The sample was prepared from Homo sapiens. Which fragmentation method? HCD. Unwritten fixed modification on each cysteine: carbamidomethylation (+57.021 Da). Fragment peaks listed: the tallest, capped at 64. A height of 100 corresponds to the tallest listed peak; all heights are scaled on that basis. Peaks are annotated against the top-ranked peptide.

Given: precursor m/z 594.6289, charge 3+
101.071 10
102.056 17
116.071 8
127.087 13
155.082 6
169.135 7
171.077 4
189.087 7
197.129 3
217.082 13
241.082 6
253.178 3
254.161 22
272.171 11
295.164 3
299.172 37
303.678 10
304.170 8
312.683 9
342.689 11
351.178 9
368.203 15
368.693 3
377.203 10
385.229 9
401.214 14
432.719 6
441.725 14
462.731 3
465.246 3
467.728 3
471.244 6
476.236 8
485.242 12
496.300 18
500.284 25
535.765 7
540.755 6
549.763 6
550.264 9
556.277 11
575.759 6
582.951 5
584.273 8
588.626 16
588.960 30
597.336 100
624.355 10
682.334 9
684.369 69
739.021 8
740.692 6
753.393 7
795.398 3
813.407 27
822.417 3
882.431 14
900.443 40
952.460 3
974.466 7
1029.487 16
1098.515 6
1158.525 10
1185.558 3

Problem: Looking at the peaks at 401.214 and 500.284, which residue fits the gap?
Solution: A gap of 99.070 fits valine (V), residue mass 99.068.

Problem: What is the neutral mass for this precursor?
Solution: Neutral mass = 3 × (m/z − 1.00728) = 1780.865 Da.

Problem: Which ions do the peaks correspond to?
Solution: imm Q (101.071); imm E (102.056); y1 (116.071); int(PV-CO) (169.135); int(ES-CO) (189.087); int(PV) (197.129); int(ES) (217.082); b2 (254.161); y2 (272.171); y5++ (299.172); b5-H2O++ (303.678); b5-NH3++ (304.170); b5++ (312.683); y6++ (342.689); b3-NH3 (351.178); b3 (368.203); b6-NH3++ (368.693); b6++ (377.203); y3 (401.214); b7-H2O++ (432.719); b7++ (441.725); b8-H2O++ (476.236); b8++ (485.242); b4 (496.300); y4 (500.284); b9-H2O++ (540.755); b9++ (549.763); b9++ isotope (550.264); b10-H2O++ (584.273); precursor-H2O+++ (588.626); precursor-NH3+++ (588.960); y5 (597.336); b5 (624.355); b12-H2O++ (682.334); y6 (684.369); b6 (753.393); y7-H2O (795.398); y7 (813.407); b7 (882.431); y8 (900.443); b8-NH3 (952.460); y9 (1029.487); b9 (1098.515); y10 (1158.525); b10 (1185.558)

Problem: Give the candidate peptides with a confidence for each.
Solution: RPNKQEESESPVERP
Match probability: 90%

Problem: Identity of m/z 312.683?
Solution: Peak m/z 312.683 -> b5++: the first 5 residues (RPNKQ), charge 2+.

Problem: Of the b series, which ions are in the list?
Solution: b2, b3, b4, b5, b6, b7, b8, b9 and b10.

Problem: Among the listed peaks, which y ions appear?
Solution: y1, y2, y3, y4, y5, y6, y7, y8, y9 and y10.

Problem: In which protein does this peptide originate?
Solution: SRSF protein kinase 1 (SRPK1, Q96SB4), residues 302 to 316.